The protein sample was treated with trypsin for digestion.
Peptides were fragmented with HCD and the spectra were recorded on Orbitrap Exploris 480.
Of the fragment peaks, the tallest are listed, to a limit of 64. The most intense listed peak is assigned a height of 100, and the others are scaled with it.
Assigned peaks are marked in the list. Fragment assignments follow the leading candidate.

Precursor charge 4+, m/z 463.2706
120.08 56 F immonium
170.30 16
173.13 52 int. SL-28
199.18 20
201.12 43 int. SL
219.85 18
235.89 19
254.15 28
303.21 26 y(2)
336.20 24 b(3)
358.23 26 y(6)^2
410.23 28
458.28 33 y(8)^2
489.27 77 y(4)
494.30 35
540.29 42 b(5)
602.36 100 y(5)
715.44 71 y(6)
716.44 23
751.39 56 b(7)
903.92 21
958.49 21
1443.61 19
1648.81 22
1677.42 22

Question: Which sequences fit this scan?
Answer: VVHFGPNLASLLIADRK (confidence 99%)